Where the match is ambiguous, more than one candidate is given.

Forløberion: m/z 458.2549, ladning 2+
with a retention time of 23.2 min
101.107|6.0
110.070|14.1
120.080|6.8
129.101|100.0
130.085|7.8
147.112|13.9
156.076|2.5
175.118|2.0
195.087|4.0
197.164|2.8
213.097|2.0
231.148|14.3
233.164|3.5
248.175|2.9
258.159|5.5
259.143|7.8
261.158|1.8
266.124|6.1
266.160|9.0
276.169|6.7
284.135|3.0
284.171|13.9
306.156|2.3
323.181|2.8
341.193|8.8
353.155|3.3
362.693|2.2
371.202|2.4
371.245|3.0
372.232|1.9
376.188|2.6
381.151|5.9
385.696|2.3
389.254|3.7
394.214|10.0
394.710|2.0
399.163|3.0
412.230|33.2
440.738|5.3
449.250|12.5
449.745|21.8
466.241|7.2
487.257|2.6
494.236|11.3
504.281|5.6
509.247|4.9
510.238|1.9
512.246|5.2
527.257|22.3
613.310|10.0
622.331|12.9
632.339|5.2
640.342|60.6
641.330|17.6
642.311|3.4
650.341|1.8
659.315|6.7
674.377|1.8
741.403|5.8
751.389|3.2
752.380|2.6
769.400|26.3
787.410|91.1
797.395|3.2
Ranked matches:
1. KFLDAGHK, 99%
Theoretical neutral mass: 914.4974 Da | Error: -2.4 ppm | Matched intensity: 81% | Bond coverage: 7 of 7 | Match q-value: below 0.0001 | Protein match: Protein disulfide-isomerase A3 (PDIA3, P30101) | Location: 289-296 | Neutral mass: 914.495 Da | Stretches of unproven order: none
Peaks accounted for: 101.107: a_1, 110.070: imm. H, 120.080: imm. F, 129.101: y_1-H2O, 130.085: y_1-NH3, 147.112: y_1, 195.087: internal-GH, 233.164: internal-FL-CO, 248.175: a_2, 258.159: b_2-H2O, 259.143: b_2-NH3, 261.158: internal-FL, 266.124: internal-AGH, 266.160: y_2-H2O, 276.169: b_2, 284.171: y_2, 323.181: y_3-H2O, 341.193: y_3, 371.245: b_3-H2O, 372.232: b_3-NH3, 376.188: internal-FLD, 381.151: internal-DAGH, 385.696: y_7-NH3^2+, 389.254: b_3, 412.230: y_4, 449.250: prec-H2O^2+, 449.745: prec-NH3^2+, 487.257: b_4-NH3, 504.281: b_4, 509.247: y_5-H2O, 527.257: y_5, 622.331: y_6-H2O, 632.339: b_6, 640.342: y_6, 741.403: a_7, 751.389: b_7-H2O, 769.400: b_7, 787.410: y_7

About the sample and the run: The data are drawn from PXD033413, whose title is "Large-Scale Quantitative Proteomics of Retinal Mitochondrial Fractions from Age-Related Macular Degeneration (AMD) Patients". Derived from Homo sapiens. Cleaved with trypsin. Measurements were performed with Orbitrap Fusion Lumos as the instrument.